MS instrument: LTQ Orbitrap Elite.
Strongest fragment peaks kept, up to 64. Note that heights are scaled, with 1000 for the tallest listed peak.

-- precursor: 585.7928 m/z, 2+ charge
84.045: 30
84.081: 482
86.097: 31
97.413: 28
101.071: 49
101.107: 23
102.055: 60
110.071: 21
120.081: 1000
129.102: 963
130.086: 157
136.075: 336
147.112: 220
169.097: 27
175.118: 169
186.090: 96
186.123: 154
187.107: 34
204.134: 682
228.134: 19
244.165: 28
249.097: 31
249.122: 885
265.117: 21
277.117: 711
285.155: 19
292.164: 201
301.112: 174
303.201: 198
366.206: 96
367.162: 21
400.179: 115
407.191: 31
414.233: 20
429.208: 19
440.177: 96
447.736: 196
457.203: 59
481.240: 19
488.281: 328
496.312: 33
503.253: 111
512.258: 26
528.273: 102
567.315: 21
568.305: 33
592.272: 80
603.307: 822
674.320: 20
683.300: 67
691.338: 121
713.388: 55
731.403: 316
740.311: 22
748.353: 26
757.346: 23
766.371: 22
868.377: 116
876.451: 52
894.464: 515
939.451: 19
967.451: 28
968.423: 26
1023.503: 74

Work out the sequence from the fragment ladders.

The precursor ion at m/z 585.7928 carries charge 2+, so its neutral mass is 1169.571 Da.

y series, read from the C-terminus, beginning at water plus a proton (19.018):
y1 147.112: +128.094 = K
y2 204.134: +57.022 = G
y3 303.201: +99.067 = V
y5 488.281: +185.080 = a gap, perhaps A + N, or G + Q
y6 603.307: +115.026 = a gap consistent with D
y7 731.403: +128.096 = K
y8 894.464: +163.061 = Y
y9 1023.503: +129.039 = E
The gap from the last y ion to the whole peptide (MH+) is 147.08, which corresponds to F

b ladder from the N-terminus, baseline proton = 1.007:
b2 277.117: +276.110 = a gap, perhaps E + F
b3 440.177: +163.060 = Y
b5 683.300: +243.123 = a gap, perhaps D + K, or R + S
b7 868.377: +185.077 = a gap, perhaps A + N, or G + Q
b8 967.451: +99.074 = V
Beyond the last b ion, up to the whole peptide (MH+, less water): 185.12 = a gap, perhaps G + K

These steps get as far as FEYK<gap 115.026><gap 185.077>VGK, leaving the gaps open.

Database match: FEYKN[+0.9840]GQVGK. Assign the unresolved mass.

115.026: N[+0.9840], 115.027 by calculation
185.077: GQ, 185.080 by calculation
Total: 1169.572 Da calculated, 1169.571 Da from the precursor.

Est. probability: 0.99
Ion assignments: 84.045 imm(E-H2O) | 84.081 imm(K-NH3) | 101.071 imm(Q) | 101.107 imm(K) | 102.055 imm(E) | 120.081 imm(F) | 129.102 y1-H2O | 130.086 y1-NH3 | 136.075 imm(Y) | 147.112 y1 | 186.090 internal GQ | 186.123 y2-H2O | 187.107 y2-NH3 | 204.134 y2 | 228.134 internal QV | 249.122 a2 | 277.117 b2 | 285.155 internal GQV | 292.164 internal YK | 301.112 internal N[+0.9840]GQ | 303.201 y3 | 366.206 y7^2 | 400.179 internal N[+0.9840]GQV | 407.191 internal YKN[+0.9840] | 414.233 y4-NH3 | 429.208 internal KN[+0.9840]GQ | 440.177 b3 | 447.736 y8^2 | 488.281 y5 | 503.253 y9-H2O^2 | 512.258 y9^2 | 603.307 y6 | 683.300 b5 | 731.403 y7 | 868.377 b7 | 894.464 y8 | 939.451 a8 | 967.451 b8 | 1023.503 y9